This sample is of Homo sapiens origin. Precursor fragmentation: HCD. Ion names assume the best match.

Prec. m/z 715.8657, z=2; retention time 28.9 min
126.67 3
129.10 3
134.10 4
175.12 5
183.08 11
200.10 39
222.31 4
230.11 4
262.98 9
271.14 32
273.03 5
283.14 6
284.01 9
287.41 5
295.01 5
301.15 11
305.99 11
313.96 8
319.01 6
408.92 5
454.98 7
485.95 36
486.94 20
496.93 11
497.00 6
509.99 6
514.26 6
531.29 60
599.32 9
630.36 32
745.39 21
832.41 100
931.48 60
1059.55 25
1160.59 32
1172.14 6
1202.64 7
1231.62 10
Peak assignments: {"175.12": "y1", "183.08": "b2-17", "200.10": "b2", "230.11": "int(TQ)", "271.14": "b3", "283.14": "int(QAT-18)", "301.15": "int(QAT)", "514.26": "y5-17", "531.29": "y5", "599.32": "b6", "630.36": "y6", "745.39": "y7", "832.41": "y8", "931.48": "y9", "1059.55": "y10", "1160.59": "y11", "1231.62": "y12"}
Call: AQATQVSDVPATSR
Confidence: secure
Modified residues: none
Molecular formula: C58H99N19O23
Calculated mass: 1429.7161 Da
Explained intensity: 73%
Bonds covered: 9 of 13
Species: Homo sapiens
Residues the ladder does not order: A1-Q2, P10-S13